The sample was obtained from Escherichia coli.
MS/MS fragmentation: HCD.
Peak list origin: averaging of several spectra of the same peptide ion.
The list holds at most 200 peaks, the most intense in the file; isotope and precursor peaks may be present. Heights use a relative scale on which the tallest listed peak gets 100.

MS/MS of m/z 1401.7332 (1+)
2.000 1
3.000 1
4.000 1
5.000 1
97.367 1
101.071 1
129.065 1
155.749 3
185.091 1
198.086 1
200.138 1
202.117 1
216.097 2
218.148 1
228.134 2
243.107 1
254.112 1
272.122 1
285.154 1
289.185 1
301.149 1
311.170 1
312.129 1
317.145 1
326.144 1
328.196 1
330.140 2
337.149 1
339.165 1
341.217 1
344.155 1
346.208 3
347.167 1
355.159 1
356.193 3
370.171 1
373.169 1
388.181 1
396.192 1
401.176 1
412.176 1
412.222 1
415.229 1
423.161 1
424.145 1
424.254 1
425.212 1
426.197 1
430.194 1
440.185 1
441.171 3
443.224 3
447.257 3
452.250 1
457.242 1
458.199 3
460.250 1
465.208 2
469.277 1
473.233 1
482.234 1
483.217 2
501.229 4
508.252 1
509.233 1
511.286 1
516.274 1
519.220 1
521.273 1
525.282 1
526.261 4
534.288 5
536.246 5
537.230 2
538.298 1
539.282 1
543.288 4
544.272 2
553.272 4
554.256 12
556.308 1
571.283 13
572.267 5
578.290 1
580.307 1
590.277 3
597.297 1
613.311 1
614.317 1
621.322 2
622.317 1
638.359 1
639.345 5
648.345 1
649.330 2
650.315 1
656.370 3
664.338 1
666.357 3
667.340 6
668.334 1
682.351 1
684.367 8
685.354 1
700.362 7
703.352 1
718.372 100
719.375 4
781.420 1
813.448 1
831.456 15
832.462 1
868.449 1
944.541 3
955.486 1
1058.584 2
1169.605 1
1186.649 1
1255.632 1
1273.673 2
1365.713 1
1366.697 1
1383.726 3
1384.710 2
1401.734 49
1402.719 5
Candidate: GASQNIIPSSTGAAK
Estimated probability: 0.99
Lower-ranked matches: none
Formula: C58H100N18O22
Share of listed intensity explained: 77%
Bonds covered: 13 of 14
From protein: Glyceraldehyde-3-phosphate dehydrogenase A (gapA, P0A9B2)
Residues: 199-213
Species: Escherichia coli
Fragment matches:
mz,ion
101.071,a2
129.065,b2
185.091,internal PS
200.138,y2-H2O
216.097,b3
218.148,y2
228.134,internal NI
243.107,internal QN
254.112,internal PSS-H2O
272.122,internal PSS
289.185,y3
301.149,internal TGAA
312.129,internal SQN-H2O
317.145,internal STGA
328.196,y4-H2O
330.140,internal SQN
341.217,internal NII
344.155,b4
346.208,y4
356.193,internal QNI
373.169,internal PSST
401.176,internal ASQN
430.194,internal PSSTG
443.224,internal SQNI
447.257,y5
458.199,b5
469.277,internal QNII
501.229,internal PSSTGA
534.288,y6
543.288,a6
571.283,b6
621.322,y7
622.317,y7 isotope
656.370,a7
666.357,b7-H2O
667.340,b7-NH3
668.334,b7-NH3 isotope
684.367,b7
700.362,y8-H2O
718.372,y8
719.375,y8 isotope
781.420,b8
813.448,y9-H2O
831.456,y9
832.462,y9 isotope
868.449,b9
944.541,y10
955.486,b10
1058.584,y11
1169.605,y12-NH3
1186.649,y12
1255.632,b14
1273.673,y13
1383.726,precursor-H2O
1384.710,precursor-NH3
1401.734,precursor
1402.719,precursor isotope